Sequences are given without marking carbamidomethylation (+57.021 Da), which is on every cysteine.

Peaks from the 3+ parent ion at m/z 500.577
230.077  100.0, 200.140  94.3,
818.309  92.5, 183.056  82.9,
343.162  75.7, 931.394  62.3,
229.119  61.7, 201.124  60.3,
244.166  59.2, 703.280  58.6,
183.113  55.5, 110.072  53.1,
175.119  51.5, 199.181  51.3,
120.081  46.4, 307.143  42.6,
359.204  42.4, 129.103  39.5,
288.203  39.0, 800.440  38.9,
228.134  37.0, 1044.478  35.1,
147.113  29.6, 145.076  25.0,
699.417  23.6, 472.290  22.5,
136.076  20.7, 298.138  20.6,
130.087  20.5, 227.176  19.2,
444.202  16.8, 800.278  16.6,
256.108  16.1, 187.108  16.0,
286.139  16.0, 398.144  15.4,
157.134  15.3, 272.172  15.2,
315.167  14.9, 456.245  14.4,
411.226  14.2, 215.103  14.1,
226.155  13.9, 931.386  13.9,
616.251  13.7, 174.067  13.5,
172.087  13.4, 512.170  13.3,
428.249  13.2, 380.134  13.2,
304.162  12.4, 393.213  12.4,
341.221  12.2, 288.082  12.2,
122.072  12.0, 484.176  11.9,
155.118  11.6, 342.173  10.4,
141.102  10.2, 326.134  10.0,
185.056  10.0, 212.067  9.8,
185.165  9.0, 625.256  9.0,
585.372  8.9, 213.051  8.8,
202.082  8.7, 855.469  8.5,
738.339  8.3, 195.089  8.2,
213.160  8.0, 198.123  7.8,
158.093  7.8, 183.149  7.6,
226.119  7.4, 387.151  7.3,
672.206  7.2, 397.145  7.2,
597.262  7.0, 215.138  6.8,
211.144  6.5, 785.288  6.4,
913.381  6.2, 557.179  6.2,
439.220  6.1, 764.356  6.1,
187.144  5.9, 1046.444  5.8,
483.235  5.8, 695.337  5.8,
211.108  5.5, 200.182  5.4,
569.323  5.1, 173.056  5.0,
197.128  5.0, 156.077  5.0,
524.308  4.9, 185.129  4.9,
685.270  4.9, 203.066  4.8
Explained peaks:
- 147.113: y1 +K
- 307.143: y2 +C
- 444.202: y3 +H
- 616.251: y5 +DG
- 703.280: y6 +S
- 818.309: y7 +D
- 931.394: y8 +L
- 1044.478: y9 +L
- 229.119: b2 +LD
- 343.162: b3 +N
- 456.245: b4 +I
- 569.323: b5 +L
- 129.103: y1-H2O
- 130.087: y1-NH3
- 685.270: y6-H2O
- 913.381: y8-H2O
- 211.108: b2-H2O
- 326.134: b3-NH3
- 439.220: b4-NH3
- 201.124: a2
- 315.167: a3
- 428.249: a4
- 341.221: internal NIL
- 397.145: internal SDGH
- 110.072: imm H
Best hit: LDNILLDSDGHCK
Chance of being right: 99%
Mods: only the fixed ones | Calculated monoisotopic mass: 1498.7086 Da | Intensity explained: 36% | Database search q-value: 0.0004 | Measured neutral mass: 1498.709 Da

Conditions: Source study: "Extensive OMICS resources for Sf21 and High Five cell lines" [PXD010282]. Organisms in this study: Spodoptera frugiperda and Trichoplusia ni. Proteins were digested with trypsin. Note that fragments of known charge are reported as if singly charged.